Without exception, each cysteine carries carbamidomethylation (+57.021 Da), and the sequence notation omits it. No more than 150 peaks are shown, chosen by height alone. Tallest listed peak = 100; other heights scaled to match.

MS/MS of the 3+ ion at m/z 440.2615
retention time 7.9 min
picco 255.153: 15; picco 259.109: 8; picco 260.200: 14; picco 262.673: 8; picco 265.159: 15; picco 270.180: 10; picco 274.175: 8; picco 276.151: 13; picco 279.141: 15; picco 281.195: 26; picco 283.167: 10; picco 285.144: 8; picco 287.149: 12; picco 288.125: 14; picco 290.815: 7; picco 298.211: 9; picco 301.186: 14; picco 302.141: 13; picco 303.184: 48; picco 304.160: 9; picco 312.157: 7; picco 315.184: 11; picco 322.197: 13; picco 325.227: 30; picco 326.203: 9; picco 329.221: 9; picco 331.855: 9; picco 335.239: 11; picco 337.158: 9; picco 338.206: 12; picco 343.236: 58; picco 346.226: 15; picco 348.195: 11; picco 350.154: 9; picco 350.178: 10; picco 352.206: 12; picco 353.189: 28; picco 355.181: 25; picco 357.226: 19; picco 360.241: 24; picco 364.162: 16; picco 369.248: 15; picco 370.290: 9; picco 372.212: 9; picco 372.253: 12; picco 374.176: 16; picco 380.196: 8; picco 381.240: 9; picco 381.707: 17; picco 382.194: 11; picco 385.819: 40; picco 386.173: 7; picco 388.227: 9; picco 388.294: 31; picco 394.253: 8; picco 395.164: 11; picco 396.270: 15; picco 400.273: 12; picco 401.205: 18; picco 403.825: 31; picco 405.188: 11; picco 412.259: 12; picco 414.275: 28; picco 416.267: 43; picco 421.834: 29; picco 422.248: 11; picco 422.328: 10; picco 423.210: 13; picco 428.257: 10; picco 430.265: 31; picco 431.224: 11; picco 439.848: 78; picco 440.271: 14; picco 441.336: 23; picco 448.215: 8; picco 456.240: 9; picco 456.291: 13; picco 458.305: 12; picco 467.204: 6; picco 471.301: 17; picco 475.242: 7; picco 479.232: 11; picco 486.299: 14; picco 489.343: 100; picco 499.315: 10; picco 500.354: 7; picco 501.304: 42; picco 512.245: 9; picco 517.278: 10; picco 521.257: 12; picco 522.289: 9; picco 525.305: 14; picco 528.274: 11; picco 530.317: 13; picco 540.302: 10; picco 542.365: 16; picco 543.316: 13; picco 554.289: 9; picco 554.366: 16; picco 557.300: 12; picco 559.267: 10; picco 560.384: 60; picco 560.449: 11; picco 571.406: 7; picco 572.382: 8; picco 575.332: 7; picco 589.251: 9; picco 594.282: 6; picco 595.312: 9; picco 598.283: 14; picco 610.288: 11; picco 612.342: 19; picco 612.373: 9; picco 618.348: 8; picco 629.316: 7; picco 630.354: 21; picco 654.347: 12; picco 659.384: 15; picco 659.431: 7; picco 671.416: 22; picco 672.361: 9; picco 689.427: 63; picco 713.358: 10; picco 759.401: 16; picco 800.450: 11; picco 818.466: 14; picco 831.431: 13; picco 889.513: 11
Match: TKLSAEEATKIK - 0.99
PTMs: none
Calculated monoisotopic mass: 1317.7504 Da
Precursor mass error: +9.3 ppm
Matched intensity: 31%
Bonds covered: 8 of 11
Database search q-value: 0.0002
Observed mass: 1317.763 Da
Fragment ions: {"489.343": "y4", "689.427": "y6", "560.384": "y5", "343.236": "b3", "501.304": "b5", "388.294": "y3", "430.265": "b4", "325.227": "b3-H2O", "414.275": "internal ATKI", "671.416": "y6-H2O", "630.354": "b6", "612.342": "b6-H2O", "401.205": "internal LSAE", "759.401": "b7", "542.365": "y5-H2O", "260.200": "y2", "818.466": "y7", "412.259": "b4-H2O", "800.450": "y7-H2O", "889.513": "y8", "326.203": "b3-NH3", "329.221": "internal KLS", "380.196": "b7 2+"}

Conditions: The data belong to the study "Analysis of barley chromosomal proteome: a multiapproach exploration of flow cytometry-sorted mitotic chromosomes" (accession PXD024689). Source organism: Hordeum vulgare. The sample: strain: Morex. For digestion, trypsin was used. MS used: maXis.